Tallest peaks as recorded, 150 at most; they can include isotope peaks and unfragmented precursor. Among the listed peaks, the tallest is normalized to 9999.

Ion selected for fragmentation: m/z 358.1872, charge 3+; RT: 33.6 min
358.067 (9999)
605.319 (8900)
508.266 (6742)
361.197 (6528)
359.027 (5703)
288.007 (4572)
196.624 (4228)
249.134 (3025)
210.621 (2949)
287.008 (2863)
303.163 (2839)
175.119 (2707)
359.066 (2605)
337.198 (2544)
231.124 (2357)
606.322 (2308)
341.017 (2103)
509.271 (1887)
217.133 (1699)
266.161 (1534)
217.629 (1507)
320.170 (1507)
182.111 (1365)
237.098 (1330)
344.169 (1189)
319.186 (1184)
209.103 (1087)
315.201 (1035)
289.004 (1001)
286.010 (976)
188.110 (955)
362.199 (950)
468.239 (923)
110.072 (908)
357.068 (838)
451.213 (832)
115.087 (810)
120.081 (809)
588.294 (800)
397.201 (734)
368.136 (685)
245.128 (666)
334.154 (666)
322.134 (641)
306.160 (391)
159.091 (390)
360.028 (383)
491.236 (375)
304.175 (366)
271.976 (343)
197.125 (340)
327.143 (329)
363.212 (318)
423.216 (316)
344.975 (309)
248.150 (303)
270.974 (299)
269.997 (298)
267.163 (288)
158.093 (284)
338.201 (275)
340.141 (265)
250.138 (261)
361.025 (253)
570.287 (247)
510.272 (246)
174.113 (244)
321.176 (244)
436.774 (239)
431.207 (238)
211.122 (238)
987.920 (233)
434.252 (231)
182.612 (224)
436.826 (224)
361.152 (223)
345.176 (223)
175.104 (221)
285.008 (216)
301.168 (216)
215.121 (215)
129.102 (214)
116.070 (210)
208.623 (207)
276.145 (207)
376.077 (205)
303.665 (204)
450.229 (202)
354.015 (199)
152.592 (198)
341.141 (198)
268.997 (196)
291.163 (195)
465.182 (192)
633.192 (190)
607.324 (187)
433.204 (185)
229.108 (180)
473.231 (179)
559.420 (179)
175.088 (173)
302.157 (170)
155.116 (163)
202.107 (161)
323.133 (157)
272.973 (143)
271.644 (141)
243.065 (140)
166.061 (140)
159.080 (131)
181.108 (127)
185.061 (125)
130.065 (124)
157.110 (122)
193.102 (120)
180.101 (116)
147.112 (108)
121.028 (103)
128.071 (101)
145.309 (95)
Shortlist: {"KHAMPFWR": "very high, 99%"}
PTMs: none; Chemical formula: C51H73N15O9S; Explained intensity: 48%; Bond coverage: 6 of 7; Measured neutral mass: 1071.540 Da
Fragment assignments:
110.07: imm H
120.08: imm F
157.11: y1-H2O
158.09: y1-NH3
159.09: imm W
175.12: y1
181.11: internal-HA-CO
209.10: internal-HA
217.13: internal-PF-CO
245.13: internal-PF
248.15: b2-H2O
249.13: b2-NH3
250.14: b2-NH3 isotope
266.16: b2
267.16: b2 isotope
303.16: y4++
303.67: y4++ isotope
306.16: internal-FW-CO
319.19: b3-H2O
320.17: b3-NH3
321.18: b3-NH3 isotope
334.15: internal-FW
337.20: b3
338.20: b3 isotope
340.14: internal-HAM
344.17: y2-NH3
345.18: y2-NH3 isotope
361.20: y2
362.20: y2 isotope
431.21: internal-PFW
450.23: b4-H2O
451.21: b4-NH3
468.24: b4
491.24: y3-NH3
508.27: y3
509.27: y3 isotope
510.27: y3 2nd isotope
588.29: y4-NH3
605.32: y4
606.32: y4 isotope
607.32: y4 2nd isotope

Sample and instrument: Source organism: Homo sapiens. The peptides come from proteins digested with trypsin. The spectra were recorded with HCD fragmentation.